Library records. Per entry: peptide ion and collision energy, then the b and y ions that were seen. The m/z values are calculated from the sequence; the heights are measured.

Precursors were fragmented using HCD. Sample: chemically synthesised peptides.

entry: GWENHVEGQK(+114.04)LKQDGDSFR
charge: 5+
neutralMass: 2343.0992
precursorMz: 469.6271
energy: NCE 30
mzs: [1037.443, 952.448, 909.385, 852.363, 824.353, 760.884, 746.879, 723.321, 696.295, 654.339, 581.268, 533.270, 524.246, 519.225, 498.255, 476.728, 409.219, 322.187, 262.627, 244.108, 205.113, 175.119]
intensities: [2, 2, 2, 5, 12, 4, 5, 2, 14, 13, 25, 11, 43, 4, 4, 11, 100, 42, 2, 48, 10, 26]
ann: ["b9", "y8", "b8", "b7", "y7", "b12++", "y12++", "b6", "y6", "y10++", "y5", "y9++", "y4", "b9++", "y12+++", "y8++", "y3", "y2", "y4++", "b2", "y3++", "y1"]

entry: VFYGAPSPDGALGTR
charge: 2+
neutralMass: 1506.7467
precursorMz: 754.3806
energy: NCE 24
mzs: [1261.617, 1098.554, 1041.532, 970.495, 873.442, 786.410, 722.351, 704.846, 631.312, 574.331, 538.266, 521.270, 485.751, 467.229, 446.272, 410.207, 393.709, 333.188, 247.144]
intensities: [7, 15, 5, 100, 4, 9, 1, 2, 20, 5, 21, 6, 20, 6, 1, 4, 2, 2, 15]
ann: ["y13", "y12", "y11", "y10", "y9", "y8", "b7", "y14++", "y13++", "y6", "b5", "y11++", "y10++", "b4", "y4", "b3", "y8++", "y3", "b2"]

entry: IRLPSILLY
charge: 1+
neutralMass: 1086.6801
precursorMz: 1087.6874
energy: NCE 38
mzs: [974.603, 906.614, 818.502, 793.529, 705.418, 680.445, 567.361, 408.249, 383.277, 295.165, 270.192]
intensities: [9, 26, 5, 23, 12, 12, 16, 5, 63, 7, 100]
ann: ["y8", "b8", "y7", "b7", "y6", "b6", "b5", "y3", "b3", "y2", "b2"]

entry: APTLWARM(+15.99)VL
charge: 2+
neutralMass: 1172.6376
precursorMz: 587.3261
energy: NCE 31
mzs: [1005.555, 943.482, 904.507, 791.423, 605.344, 569.308, 551.807, 534.307, 472.245, 383.229, 270.145, 169.097, 132.102]
intensities: [61, 6, 45, 100, 42, 9, 30, 9, 23, 13, 38, 37, 11]
ann: ["y8", "b8", "y7", "y6", "y5", "b5", "y9++", "y4", "b8++", "b4", "b3", "b2", "y1"]

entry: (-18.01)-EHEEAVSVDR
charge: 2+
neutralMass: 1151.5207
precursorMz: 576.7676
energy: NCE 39
mzs: [904.437, 775.394, 646.352, 578.221, 575.315, 521.252, 507.183, 476.246, 389.214, 378.141, 290.146, 249.098, 175.119]
intensities: [20, 21, 26, 13, 17, 2, 23, 27, 4, 34, 5, 100, 34]
ann: ["y8", "y7", "y6", "b5", "y5", "y9++", "b4", "y4", "y3", "b3", "y2", "b2", "y1"]

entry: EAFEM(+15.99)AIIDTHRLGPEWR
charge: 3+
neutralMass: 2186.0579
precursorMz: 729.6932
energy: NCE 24
mzs: [993.996, 920.462, 913.941, 855.941, 782.423, 772.382, 746.905, 690.363, 633.821, 576.307, 361.198, 348.155, 201.087]
intensities: [47, 73, 13, 93, 100, 7, 87, 87, 40, 27, 20, 7, 20]
ann: ["y16++", "y15++", "b16++", "y14++", "y13++", "b13++", "y12++", "y11++", "y10++", "y9++", "y2", "b3", "b2"]

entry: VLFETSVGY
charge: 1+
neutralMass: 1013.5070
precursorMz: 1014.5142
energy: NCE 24
mzs: [833.440, 802.362, 776.419, 677.350, 655.293, 590.318, 526.251, 489.271, 360.228, 338.171, 213.160]
intensities: [50, 24, 100, 74, 16, 50, 34, 29, 11, 5, 5]
ann: ["b8", "y7", "b7", "b6", "y6", "b5", "y5", "b4", "b3", "y3", "b2"]

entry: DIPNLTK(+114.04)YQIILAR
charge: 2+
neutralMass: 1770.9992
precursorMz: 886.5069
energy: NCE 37
mzs: [1543.896, 1446.843, 1332.800, 1219.716, 1118.668, 876.530, 772.451, 763.932, 713.467, 585.408, 559.838, 472.324, 359.240, 246.156, 175.119]
intensities: [24, 18, 31, 77, 51, 100, 17, 10, 34, 17, 7, 22, 18, 8, 29]
ann: ["y12", "y11", "y10", "y9", "y8", "y7", "y12++", "b12++", "y6", "y5", "y8++", "y4", "y3", "y2", "y1"]

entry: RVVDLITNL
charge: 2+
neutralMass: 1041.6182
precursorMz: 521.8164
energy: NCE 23
mzs: [911.531, 797.488, 696.440, 583.356, 470.272, 460.277, 456.269, 399.248, 355.245, 348.724, 347.193, 292.182, 246.145, 132.102]
intensities: [22, 49, 100, 39, 5, 2, 3, 16, 3, 17, 28, 2, 29, 8]
ann: ["b8", "b7", "b6", "b5", "b4", "y4", "b8++", "b7++", "b3", "b6++", "y3", "b5++", "y2", "y1"]